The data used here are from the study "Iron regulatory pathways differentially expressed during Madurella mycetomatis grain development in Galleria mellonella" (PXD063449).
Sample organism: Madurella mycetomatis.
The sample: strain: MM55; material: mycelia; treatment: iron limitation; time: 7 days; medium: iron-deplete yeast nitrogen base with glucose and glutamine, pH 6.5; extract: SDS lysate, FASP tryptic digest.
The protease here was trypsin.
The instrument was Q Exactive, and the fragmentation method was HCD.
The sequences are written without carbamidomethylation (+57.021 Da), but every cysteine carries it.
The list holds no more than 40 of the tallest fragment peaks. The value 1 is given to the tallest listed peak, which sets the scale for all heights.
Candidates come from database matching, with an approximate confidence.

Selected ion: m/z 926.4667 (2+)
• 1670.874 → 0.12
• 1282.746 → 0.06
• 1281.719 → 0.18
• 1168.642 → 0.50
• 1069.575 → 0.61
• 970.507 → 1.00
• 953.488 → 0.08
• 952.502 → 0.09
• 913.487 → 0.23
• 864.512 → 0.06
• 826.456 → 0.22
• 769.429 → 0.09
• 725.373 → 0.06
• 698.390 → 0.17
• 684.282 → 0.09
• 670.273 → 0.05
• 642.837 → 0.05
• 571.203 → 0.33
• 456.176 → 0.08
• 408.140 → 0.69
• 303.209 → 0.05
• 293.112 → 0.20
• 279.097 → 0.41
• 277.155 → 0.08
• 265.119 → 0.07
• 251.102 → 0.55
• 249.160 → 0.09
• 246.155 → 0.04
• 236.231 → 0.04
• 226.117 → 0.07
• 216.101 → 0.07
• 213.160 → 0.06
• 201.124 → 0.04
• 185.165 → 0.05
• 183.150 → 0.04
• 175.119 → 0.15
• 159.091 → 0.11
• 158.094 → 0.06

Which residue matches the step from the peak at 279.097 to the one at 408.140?
Difference 129.043, in line with glutamate (E) (residue mass 129.043).

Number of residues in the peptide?
19 residues long.

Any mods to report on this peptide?
The answer is no.

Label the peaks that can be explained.
- y1+ +R, 175.119
- y2+ +A, 246.155
- y8+, 698.390
- y9+ +A, 769.429
- y10+ +G, 826.456
- y11+ +S, 913.487
- y12+ +G, 970.507
- y13+ +V, 1069.575
- y14+ +V, 1168.642
- y15+ +I, 1281.719
- b2+ +DY, 279.097
- b3+ +E, 408.140
- b4+ +Y, 571.203
- b5+ +I, 684.282
- y1-NH3+, 158.094
- y12-H2O+, 952.502
- y12-NH3+, 953.488
- a2+, 251.102
- int. IV-CO, 185.165
- int. IV, 213.160
- int. YI-CO, 249.160
- int. YE-CO, 265.119
- int. YI, 277.155
- int. YE, 293.112
- int. YEY, 456.176

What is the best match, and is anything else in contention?
1. DYEYIVVGSGAGGGPLAAR - high, 99%